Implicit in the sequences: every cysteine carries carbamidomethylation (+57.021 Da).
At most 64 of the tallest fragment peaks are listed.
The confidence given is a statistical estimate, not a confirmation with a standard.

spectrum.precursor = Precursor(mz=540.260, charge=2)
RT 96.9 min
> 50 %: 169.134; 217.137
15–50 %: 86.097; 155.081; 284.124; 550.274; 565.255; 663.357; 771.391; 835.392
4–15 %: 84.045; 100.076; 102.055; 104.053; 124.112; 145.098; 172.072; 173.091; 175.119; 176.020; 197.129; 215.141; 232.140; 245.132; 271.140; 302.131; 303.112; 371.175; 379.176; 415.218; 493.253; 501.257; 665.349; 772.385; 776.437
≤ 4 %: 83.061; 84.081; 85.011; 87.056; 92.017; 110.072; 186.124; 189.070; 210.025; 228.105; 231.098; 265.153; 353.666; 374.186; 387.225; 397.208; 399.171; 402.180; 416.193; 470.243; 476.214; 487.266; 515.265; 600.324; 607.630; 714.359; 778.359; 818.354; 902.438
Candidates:
1) LMGNVWM(ox)GR (very high, 99%)
Mods: oxidation on M7
Formula: C46H74N14O12S2
Calculated mass: 1078.5052 Da
Share of listed intensity explained: 44%
Bond coverage: 7 of 8
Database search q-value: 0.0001
Precursor neutral mass: 1078.505 Da
Order not fixed by the main ion series: L1-M2
What each peak is: [(86.097, "immonium L/I"), (87.056, "immonium N"), (104.053, "immonium M"), (175.119, "y1"), (217.137, "a2"), (232.140, "y2"), (245.132, "b2"), (271.140, "int. GNV"), (303.112, "int. MGN"), (379.176, "y3"), (399.171, "b4-17"), (402.180, "int. MGNV"), (416.193, "b4"), (487.266, "a5"), (501.257, "y4-64"), (515.265, "b5"), (565.255, "y4"), (600.324, "y5-64"), (771.391, "y7-64"), (778.359, "y6"), (818.354, "y7-17"), (835.392, "y7")]
Probably mixed in: ATEILGGNFR, 2+, precursor 539.29. Ions: b2 173.091, b4 415.218, y4 493.253, y5 550.274, y6 663.357, y7 776.437

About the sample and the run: Experimental condition: organism: Helicobacter pylori. enzyme=trypsin.